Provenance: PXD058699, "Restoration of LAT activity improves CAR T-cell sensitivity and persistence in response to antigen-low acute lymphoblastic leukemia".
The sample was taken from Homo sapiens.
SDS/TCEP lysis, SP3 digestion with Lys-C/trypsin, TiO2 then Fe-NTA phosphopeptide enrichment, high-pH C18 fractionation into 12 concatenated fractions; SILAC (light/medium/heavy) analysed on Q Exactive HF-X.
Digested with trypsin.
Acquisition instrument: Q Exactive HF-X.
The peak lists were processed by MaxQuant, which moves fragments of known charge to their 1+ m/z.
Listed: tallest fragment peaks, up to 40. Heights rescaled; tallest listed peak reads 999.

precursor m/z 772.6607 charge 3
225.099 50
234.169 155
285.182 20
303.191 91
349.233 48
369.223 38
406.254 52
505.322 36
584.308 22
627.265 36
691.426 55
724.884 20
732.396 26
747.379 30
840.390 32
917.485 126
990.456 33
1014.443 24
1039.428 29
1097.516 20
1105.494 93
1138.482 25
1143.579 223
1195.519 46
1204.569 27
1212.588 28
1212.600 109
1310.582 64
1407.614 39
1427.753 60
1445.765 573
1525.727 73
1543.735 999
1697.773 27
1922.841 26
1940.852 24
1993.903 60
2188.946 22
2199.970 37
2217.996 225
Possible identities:
1) SHAENPTAS[+79.9663]HVDNEYSQPPR (fair)
2) SHAENPT[+79.9663]ASHVDNEYSQPPR (speculative)
Same sequence; the site is what is uncertain.
Protein's organism: Homo sapiens
Fragment ions for the first candidate:
225.099 50 = b2
234.169 155 = ?
285.182 20 = ?
303.191 91 = ?
349.233 48 = ?
369.223 38 = y3
406.254 52 = ?
505.322 36 = ?
584.308 22 = y5
627.265 36 = ?
691.426 55 = ?
724.884 20 = ?
732.396 26 = ?
747.379 30 = y6
840.390 32 = y15-H3PO4²⁺
917.485 126 = ?
990.456 33 = y8
1014.443 24 = b10-H3PO4
1039.428 29 = ?
1097.516 20 = ?
1105.494 93 = y9
1138.482 25 = ?
1143.579 223 = ?
1195.519 46 = ?
1204.569 27 = y10
1212.588 28 = ?
1212.600 109 = ?
1310.582 64 = ?
1407.614 39 = ?
1427.753 60 = ?
1445.765 573 = ?
1525.727 73 = ?
1543.735 999 = ?
1697.773 27 = ?
1922.841 26 = y17-H3PO4
1940.852 24 = ?
1993.903 60 = y18-H3PO4
2188.946 22 = ?
2199.970 37 = ?
2217.996 225 = ?